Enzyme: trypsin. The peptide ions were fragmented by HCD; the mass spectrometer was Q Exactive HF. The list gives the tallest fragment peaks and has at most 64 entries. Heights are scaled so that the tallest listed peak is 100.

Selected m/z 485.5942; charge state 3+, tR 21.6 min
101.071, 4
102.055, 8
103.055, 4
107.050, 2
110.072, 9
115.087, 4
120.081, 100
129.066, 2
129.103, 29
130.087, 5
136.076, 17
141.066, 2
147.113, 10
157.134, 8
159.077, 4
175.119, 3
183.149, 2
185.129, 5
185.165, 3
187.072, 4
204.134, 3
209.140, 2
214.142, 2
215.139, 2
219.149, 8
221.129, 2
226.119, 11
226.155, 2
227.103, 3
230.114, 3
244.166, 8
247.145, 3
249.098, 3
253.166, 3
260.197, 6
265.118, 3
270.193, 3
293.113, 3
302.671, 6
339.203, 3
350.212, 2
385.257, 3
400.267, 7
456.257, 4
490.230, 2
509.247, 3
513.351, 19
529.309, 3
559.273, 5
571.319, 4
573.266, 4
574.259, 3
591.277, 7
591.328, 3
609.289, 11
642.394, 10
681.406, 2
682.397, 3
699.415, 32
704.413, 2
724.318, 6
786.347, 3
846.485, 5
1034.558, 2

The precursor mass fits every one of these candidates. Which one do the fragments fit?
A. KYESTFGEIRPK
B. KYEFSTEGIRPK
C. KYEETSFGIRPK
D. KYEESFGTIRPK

KYESTFGEIRPK, listed as A.

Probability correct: 99%
Annotated peaks:
- immonium E, 102.055
- immonium F, 120.081
- y1-H2O, 129.103
- y1-NH3, 130.087
- immonium Y, 136.076
- y1, 147.113
- internal GE-CO, 159.077
- internal GE, 187.072
- y2-H2O, 226.155
- y2, 244.166
- internal YE-CO, 265.118
- internal IR, 270.193
- internal YE, 293.113
- y6++, 350.212
- y3, 400.267
- internal GEIR, 456.257
- b4-H2O, 490.230
- y4, 513.351
- b5-H2O, 591.277
- b5, 609.289
- y5, 642.394
- y6-H2O, 681.406
- y6, 699.415
- y7, 846.485
- y9, 1034.558